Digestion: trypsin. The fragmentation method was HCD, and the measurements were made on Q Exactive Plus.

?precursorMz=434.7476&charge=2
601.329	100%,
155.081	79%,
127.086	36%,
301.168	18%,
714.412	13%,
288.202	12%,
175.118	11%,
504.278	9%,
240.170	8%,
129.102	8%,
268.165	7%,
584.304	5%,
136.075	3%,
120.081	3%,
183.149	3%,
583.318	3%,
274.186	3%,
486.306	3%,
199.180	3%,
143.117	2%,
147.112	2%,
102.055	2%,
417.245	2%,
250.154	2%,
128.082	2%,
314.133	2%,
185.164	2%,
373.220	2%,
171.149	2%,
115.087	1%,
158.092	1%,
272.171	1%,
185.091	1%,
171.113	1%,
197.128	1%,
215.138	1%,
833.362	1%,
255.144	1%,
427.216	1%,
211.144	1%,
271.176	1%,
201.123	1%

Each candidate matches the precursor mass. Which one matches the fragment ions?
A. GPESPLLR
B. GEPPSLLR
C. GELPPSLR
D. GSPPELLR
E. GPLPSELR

E
In terms of matched b and y ions, the counts are 4 for A, 2 for B, 2 for C, 2 for D and 9 for E.

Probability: 0.99
Marked peaks:
  175.118 y1 +R
  288.202 y2 +L
  417.245 y3 +E
  504.278 y4 +S
  601.329 y5 +P
  301.168 y5^2+
  714.412 y6 +L
  155.081 b2 +GP
  268.165 b3 +L
  158.092 y1-NH3
  271.176 y2-NH3
  583.318 y5-H2O
  584.304 y5-NH3
  250.154 b3-H2O
  127.086 a2
  240.170 a3
  183.149 int(PL-CO)
  185.091 int(PS)
  211.144 int(PL)
  314.133 int(PSE)
  427.216 int(LPSE)
  102.055 Imm-E